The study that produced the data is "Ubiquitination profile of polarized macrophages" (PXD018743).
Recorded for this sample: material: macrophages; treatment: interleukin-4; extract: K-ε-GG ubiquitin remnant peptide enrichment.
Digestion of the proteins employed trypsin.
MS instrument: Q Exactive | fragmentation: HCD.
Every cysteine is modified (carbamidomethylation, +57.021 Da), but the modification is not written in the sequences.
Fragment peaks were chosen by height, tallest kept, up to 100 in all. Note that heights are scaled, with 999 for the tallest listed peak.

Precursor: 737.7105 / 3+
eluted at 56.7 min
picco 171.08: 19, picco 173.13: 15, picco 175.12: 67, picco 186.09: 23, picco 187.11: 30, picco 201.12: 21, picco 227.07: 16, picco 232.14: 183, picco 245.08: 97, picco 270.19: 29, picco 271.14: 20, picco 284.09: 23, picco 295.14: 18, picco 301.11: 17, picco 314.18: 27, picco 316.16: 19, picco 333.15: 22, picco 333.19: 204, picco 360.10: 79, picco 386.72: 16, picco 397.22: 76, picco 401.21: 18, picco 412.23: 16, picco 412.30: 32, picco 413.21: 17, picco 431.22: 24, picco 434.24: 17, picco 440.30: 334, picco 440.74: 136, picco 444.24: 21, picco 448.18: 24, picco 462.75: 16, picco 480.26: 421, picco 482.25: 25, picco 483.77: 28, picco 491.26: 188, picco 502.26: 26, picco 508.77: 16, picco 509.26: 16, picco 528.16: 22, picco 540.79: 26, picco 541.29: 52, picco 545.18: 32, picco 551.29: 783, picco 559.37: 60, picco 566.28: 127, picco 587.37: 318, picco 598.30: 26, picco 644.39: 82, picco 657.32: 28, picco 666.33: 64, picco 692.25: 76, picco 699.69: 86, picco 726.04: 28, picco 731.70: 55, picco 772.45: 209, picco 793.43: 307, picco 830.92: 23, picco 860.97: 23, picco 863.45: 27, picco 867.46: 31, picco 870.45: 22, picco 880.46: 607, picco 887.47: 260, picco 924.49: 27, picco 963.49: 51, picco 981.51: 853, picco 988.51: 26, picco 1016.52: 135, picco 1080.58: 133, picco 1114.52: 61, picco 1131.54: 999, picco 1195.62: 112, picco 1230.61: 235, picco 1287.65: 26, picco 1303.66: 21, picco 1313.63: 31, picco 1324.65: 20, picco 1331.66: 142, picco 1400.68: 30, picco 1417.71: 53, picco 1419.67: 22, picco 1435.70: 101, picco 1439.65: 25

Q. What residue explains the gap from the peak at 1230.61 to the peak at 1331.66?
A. They sit 101.05 apart, and that matches threonine (T) (residue mass 101.05).

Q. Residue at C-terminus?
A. R, that is, arginine.

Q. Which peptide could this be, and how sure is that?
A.
- RIGIFGQDEDVTSK[+114.0429]AFTGR	0.99

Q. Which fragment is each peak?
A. 175.12 -> y1 +R; 232.14 -> y2 +G; 333.19 -> y3 +T; 480.26 -> y4 +F; 551.29 -> y5 +A; 793.43 -> y6 +K[+114.0429]; 397.22 -> y6++; 880.46 -> y7 +S; 440.74 -> y7++; 981.51 -> y8 +T; 491.26 -> y8++; 1080.58 -> y9 +V; 540.79 -> y9++; 598.30 -> y10++ +D; 1324.65 -> y11 +E; 270.19 -> b2 +RI; 440.30 -> b4 +GI; 587.37 -> b5 +F; 644.39 -> b6 +G; 772.45 -> b7 +Q; 386.72 -> b7++; 887.47 -> b8 +D; 444.24 -> b8++; 1016.52 -> b9 +E; 1131.54 -> b10 +D; 566.28 -> b10++; 1230.61 -> b11 +V; 1331.66 -> b12 +T; 666.33 -> b12++; 830.92 -> b14++ +SK[+114.0429]; 963.49 -> y8-H2O; 482.25 -> y8-H2O++; 314.18 -> b6-NH3++; 870.45 -> b8-NH3; 1114.52 -> b10-NH3; 657.32 -> b12-H2O++; 1400.68 -> b13-H2O; 412.30 -> a4; 559.37 -> a5; 988.51 -> a9; 1303.66 -> a12; 731.70 -> parent-H2O+++; 173.13 -> int(VT-CO); 186.09 -> int(GQ); 201.12 -> int(VT); 227.07 -> int(DE-H2O); 245.08 -> int(DE); 301.11 -> int(GQD); 333.15 -> int(FGQ); 360.10 -> int(DED); 401.21 -> int(SK[+114.0429]A); 413.21 -> int(TSK[+114.0429]-H2O); 431.22 -> int(TSK[+114.0429]); 448.18 -> int(FGQD); 502.26 -> int(TSK[+114.0429]A)

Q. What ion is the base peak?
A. m/z 1131.54 is assigned as b10, that is, the first 10 residues (RIGIFGQDED), charge 1+.

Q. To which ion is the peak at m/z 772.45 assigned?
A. The peak at m/z 772.45 comes from b7, that is, the first 7 residues (RIGIFGQ), charge 1+.

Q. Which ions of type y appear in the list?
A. y1, y2, y3, y4, y5, y6, y7, y8, y9, y10 and y11.

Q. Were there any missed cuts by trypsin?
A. Cleavage was missed after R1, for a total of 1.